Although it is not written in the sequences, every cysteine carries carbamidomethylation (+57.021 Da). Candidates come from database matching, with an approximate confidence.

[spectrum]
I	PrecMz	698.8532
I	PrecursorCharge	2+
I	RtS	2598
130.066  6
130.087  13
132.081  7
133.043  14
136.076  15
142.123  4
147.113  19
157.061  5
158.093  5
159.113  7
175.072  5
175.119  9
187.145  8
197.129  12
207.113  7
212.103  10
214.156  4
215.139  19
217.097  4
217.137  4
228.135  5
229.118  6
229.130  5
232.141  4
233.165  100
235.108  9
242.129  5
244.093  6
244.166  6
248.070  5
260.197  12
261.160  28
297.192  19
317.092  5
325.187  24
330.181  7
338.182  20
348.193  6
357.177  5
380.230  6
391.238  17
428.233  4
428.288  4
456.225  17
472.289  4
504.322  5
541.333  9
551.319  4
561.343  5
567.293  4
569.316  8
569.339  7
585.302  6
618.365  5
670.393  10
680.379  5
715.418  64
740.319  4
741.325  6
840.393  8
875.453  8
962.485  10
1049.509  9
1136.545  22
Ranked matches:
- LFSSSCPGGIMLK (99%)
Modifications: only the fixed ones; Molecular formula: C61H101N15O18S2; Intensity explained: 63%; Bonds covered: 11 of 12; Organism: Equus caballus
Annotated peaks: 233.165 a(2), 715.418 y(7), 261.160 b(2), 325.187 PGGI internal, 1136.545 y(11), 147.113 y(1), 456.225 PGGIM internal, 391.238 y(3), 133.043 immonium C(cam), 130.087 y(1)-NH3, 260.197 y(2), 962.485 y(9), 212.103 PGG internal, 235.108 FS internal, 1049.509 y(10), 569.316 PGGIML internal, 875.453 y(8), 330.181 b(3)-H2O, 207.113 FS-CO internal, 348.193 b(3), 248.070 SC internal, 157.061 SS-H2O internal, 504.322 y(4), 228.135 GGI internal, 561.343 y(5), 618.365 y(6), 175.072 SS internal, 217.097 FS-H2O internal

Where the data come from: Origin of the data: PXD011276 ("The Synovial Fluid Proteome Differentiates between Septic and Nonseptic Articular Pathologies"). Sample from Equus caballus. Recorded for this sample: material: synovial fluid; health: osteochondrosis; extract: ProteoMiner low-abundance protein enrichment, on-bead tryptic digest. enzyme=trypsin. Data were collected on Q Exactive.